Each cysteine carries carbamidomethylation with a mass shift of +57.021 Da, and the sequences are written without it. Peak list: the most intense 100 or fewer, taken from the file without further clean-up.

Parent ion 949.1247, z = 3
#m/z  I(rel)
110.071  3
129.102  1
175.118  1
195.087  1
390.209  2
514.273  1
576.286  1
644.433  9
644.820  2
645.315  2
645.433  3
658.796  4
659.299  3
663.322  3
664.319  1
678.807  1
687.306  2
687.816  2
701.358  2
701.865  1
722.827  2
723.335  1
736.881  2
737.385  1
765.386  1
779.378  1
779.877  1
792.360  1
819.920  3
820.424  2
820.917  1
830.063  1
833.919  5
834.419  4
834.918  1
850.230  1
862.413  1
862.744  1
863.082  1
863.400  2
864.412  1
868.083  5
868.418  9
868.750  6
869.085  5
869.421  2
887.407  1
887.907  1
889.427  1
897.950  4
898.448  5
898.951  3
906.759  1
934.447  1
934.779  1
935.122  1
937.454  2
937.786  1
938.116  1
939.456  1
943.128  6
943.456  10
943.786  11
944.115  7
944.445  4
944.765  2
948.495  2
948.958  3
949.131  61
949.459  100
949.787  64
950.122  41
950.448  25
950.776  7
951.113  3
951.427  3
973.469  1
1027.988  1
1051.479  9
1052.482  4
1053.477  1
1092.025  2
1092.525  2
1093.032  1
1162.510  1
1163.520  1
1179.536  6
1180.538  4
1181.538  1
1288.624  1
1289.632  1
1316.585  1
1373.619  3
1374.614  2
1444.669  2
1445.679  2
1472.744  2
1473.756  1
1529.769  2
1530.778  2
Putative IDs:
  KNN[Deamidated]RQPYAVSELAGHQTSAESWGTGR (65%)
  KN[Deamidated]NRQPYAVSELAGHQTSAESWGTGR (30%)
Protein's organism: Homo sapiens
Annotation (first sequence): 175.118 y1; 390.209 y4; 576.286 y5; 663.322 y6; 792.360 y7; 863.400 y8; 1051.479 y10; 1179.536 y11; 1316.585 y12; 658.796 y12^2; 1373.619 y13; 687.306 y13^2; 1444.669 y14; 722.827 y14^2; 779.378 y15^2; 887.407 y17^2; 830.063 y23^3; 514.273 b4; 973.469 b8; 1288.624 b11; 644.820 b11^2; 701.358 b12^2; 1472.744 b13; 736.881 b13^2; 1529.769 b14; 765.386 b14^2; 833.919 b15^2; 897.950 b16^2; 1092.025 b20^2; 645.315 y6-18; 1162.510 y11-17; 678.807 y13-17^2; 889.427 b16-17^2; 939.456 b17-18^2; 943.128 precursor-18^3; 195.087 internal GH; 110.071 imm H; 659.299 y12^2 13C; 701.865 b12^2 13C; 723.335 y14^2 13C; 737.385 b13^2 13C; 779.877 y15^2 13C; 834.419 b15^2 13C; 834.918 b15^2 13C2; 887.907 y17^2 13C; 898.448 b16^2 13C; 898.951 b16^2 13C2; 943.456 precursor-18^3 13C; 943.786 precursor-18^3 13C2; 944.115 precursor-18^3 13C3; 1052.482 y10 13C; 1053.477 y10 13C2; 1092.525 b20^2 13C; 1093.032 b20^2 13C2; 1163.520 y11-17 13C; 1180.538 y11 13C; 1181.538 y11 13C2; 1289.632 b11 13C; 1374.614 y13 13C; 1445.679 y14 13C; 1473.756 b13 13C; 1530.778 b14 13C

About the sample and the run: Species: Homo sapiens. The study asks how cell context and receptor type shape phosphorylation dynamics of the MEK/ERK module after hepatocyte growth factor or interleukin-6 stimulation. Primary hepatocytes are compared with the HaCaT cell line, combining quantitative mass spectrometry of ERK phospho-forms with dynamic modelling. The approach is also applied to human hepatocellular carcinoma samples. Protease used: trypsin. Fragmentation type: HCD.